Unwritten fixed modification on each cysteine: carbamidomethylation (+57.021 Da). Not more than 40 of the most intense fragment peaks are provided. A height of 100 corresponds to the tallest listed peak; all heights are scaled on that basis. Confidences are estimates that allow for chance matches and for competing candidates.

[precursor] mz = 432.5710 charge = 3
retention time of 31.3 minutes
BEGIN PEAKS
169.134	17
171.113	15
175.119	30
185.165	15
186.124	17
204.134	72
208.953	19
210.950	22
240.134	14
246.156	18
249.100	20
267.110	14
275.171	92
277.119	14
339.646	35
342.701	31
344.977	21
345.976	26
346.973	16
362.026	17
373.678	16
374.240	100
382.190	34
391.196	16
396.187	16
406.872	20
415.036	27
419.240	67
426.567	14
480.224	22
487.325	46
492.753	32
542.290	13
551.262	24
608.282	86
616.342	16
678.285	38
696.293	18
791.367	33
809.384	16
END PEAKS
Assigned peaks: 204.134 y2 +GK | 275.171 y3 +A | 374.240 y4 +V | 487.325 y5 +I | 267.110 b2 +EH | 696.293 b6 | 809.384 b7 +I | 186.124 y2-H2O | 249.100 b2-H2O | 678.285 b6-H2O | 339.646 b6-H2O²⁺ | 791.367 b7-H2O | 396.187 b7-H2O²⁺ | 426.567 parent-H2O³⁺ | 171.113 int VA
Shortlist:
* EHKEGDIIVAGK	confident
Calculated monoisotopic mass: 1294.6881 Da | Precursor error: +2.4 ppm | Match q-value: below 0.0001 | From protein: 3-isopropylmalate dehydratase small subunit (leuD, O67399) | Protein positions: 51-62 | Taxon: Aquifex aeolicus | Neutral mass: 1294.691 Da | Stretches of unproven order: E1-H2, K3-D6, G11-K12

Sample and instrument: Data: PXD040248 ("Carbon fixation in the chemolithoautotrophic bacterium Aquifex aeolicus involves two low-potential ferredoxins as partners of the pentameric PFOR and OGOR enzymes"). Species: Aquifex aeolicus. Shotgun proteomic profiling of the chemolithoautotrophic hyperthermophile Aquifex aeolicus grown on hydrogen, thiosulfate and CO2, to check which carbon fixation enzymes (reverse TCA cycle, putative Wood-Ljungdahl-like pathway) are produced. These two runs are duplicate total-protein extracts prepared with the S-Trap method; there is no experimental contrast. The sample: strain: VF5; material: cells; medium: SME mineral medium with thiosulfate under H2/CO2; time: late exponential phase; extract: total protein extract (5% SDS), S-Trap digestion. Protease: trypsin. Instrument: Q Exactive, HCD.